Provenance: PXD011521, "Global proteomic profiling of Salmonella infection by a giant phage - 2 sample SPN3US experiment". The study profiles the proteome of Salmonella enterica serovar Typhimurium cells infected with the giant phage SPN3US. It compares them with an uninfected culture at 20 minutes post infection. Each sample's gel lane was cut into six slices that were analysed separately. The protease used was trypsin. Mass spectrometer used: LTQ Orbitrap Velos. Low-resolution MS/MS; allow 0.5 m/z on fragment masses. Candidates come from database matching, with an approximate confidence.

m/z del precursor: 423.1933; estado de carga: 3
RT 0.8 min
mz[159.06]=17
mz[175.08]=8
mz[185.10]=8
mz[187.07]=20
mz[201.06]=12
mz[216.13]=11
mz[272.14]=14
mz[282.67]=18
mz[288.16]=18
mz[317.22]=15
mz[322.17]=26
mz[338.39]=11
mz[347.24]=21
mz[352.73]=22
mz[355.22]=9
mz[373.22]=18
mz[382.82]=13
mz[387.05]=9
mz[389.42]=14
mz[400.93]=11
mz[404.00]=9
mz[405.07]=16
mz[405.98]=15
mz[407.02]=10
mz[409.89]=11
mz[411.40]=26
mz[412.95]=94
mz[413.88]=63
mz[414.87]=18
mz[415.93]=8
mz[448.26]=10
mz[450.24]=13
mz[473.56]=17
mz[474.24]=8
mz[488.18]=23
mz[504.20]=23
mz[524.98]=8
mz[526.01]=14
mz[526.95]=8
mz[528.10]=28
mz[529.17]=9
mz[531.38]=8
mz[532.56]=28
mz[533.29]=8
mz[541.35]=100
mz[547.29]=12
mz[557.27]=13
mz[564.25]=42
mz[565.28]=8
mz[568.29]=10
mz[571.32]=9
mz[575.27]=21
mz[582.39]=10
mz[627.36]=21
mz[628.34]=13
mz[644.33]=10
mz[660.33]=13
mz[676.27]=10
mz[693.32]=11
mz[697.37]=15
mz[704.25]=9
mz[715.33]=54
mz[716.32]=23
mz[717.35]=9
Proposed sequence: SVGEMAENQFR, probability 99%
Modified residues: none; Bonds covered: 8 of 10; Stretches of unproven order: S1-V2, G3-E4
Annotated peaks:
159.06 a2
175.08 y1
187.07 b2
216.13 a3
288.16 b6(2+)
322.17 y2
347.24 y5(2+)
352.73 b7(2+)
373.22 b4
382.82 y6(2+)
409.89 b8(2+)
448.26 y7(2+)
450.24 y3
504.20 b5
541.35 y9(2+)
547.29 b10(2+) or y4-17
564.25 y4
565.28 y4 13C
575.27 b6
693.32 y5
704.25 b7